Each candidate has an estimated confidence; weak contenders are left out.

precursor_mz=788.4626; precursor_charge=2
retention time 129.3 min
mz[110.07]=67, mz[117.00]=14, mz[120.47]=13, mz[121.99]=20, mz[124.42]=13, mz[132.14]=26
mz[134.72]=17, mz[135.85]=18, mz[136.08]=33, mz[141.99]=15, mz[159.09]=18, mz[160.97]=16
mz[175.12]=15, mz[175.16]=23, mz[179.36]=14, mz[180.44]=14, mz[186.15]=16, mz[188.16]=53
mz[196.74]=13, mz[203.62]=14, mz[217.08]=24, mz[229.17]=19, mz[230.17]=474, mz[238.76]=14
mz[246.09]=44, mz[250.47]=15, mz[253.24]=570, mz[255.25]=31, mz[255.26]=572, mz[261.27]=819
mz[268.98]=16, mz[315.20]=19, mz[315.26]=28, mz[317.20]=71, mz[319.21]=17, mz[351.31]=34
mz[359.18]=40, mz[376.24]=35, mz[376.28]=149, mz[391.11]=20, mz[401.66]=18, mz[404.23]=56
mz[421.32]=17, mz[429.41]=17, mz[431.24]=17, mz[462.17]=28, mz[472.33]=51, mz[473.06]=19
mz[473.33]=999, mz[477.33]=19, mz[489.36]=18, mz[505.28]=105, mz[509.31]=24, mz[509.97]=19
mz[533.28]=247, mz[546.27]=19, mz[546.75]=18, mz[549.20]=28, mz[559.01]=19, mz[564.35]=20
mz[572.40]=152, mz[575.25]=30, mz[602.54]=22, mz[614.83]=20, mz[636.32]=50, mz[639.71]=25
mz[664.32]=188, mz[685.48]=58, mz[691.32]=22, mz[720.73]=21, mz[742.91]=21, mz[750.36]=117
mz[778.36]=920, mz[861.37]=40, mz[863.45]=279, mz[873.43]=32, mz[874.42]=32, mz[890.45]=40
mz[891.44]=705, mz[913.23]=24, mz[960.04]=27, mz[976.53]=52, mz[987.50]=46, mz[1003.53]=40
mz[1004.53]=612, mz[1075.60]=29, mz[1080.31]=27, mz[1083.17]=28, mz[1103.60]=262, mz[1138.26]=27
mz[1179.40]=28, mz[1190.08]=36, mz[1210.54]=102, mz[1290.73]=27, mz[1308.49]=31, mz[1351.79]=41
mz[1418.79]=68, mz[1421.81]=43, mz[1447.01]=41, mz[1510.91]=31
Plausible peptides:
  [TMT6plex]-SSEMNILVPK[TMT6plex] (99%)
Chemical formula: C64[13C]8H124N14[15N]2O20S
Share of listed intensity explained: 61%
Source protein: Adenylyl cyclase-associated protein (MGAL_10B040903, A0A8B6D2D4)
Protein positions: 348-357
Protein's organism: Mytilus galloprovincialis
Observed mass: 1574.911 Da
Residues the ladder does not order: none
Labelled peaks: 217.08 internal-SE | 230.17 intact tag | 246.09 internal-MN | 317.20 b(1) | 359.18 internal-MNI | 376.24 a(2) | 376.28 y(1) | 404.23 b(2) | 462.17 internal-SEMN | 473.33 y(2) | 505.28 a(3) | 533.28 b(3) | 572.40 y(3) | 636.32 a(4) | 664.32 b(4) | 685.48 y(4) | 750.36 a(5) | 778.36 b(5) | 863.45 a(6) | 873.43 b(6)-H2O | 874.42 b(6)-NH3 | 891.44 b(6) | 976.53 a(7) | 987.50 b(7)-NH3 | 1004.53 b(7) | 1075.60 a(8) | 1103.60 b(8)

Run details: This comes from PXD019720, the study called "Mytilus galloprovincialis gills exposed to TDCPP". Species of origin: Mytilus galloprovincialis. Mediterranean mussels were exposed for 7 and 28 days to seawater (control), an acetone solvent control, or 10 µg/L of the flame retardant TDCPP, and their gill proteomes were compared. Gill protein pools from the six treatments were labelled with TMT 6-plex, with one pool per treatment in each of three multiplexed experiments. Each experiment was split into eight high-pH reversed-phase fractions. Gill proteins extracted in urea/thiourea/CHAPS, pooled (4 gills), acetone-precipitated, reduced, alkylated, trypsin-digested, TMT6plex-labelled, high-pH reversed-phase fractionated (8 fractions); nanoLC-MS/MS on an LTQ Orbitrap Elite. Sample details: run type: fraction series; material: gills; mixed conditions: control, solvent control (acetone) and TDCPP 10 µg/L at 7 and 28 days; extract: high pH reversed-phase peptide fraction; fraction: fraction 6. Peptides were produced with trypsin as the protease. The instrument was LTQ Orbitrap Elite.